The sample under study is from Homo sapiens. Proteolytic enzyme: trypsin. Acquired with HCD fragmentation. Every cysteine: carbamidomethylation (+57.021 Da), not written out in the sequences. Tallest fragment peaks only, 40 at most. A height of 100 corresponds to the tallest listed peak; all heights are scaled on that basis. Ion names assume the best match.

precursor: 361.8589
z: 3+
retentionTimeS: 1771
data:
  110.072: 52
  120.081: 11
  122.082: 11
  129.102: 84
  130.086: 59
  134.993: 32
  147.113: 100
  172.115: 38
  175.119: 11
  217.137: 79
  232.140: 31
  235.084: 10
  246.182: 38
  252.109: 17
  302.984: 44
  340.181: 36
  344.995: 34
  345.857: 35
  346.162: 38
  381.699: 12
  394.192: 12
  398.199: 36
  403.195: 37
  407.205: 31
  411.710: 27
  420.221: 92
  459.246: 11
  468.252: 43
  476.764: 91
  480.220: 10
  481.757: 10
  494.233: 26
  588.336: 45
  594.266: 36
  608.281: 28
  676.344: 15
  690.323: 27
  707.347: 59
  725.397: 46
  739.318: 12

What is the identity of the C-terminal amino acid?
K (lysine).

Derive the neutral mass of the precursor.
1082.555 Da [(m/z − 1.00728) × 3].

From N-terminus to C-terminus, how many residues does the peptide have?
Its length is 9 residues.

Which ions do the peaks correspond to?
y1 +K at 147.11 | y2 +V at 246.18 | y5 +ENV at 588.34 | y6 +H at 725.40 | y7^2+ +N at 420.22 | y8^2+ +L at 476.76 | b6 at 739.32 | y1-H2O at 129.10 | y1-NH3 at 130.09 | y7-NH3^2+ at 411.71 | y8-NH3^2+ at 468.25 | a2 at 217.14 | int NH at 252.11 | int HENV at 480.22 | int LNHE at 494.23 | imm H at 110.07

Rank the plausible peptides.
{"MLNHENVVK": "99%"}

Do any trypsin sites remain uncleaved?
Missed sites: 0.

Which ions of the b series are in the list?
b6.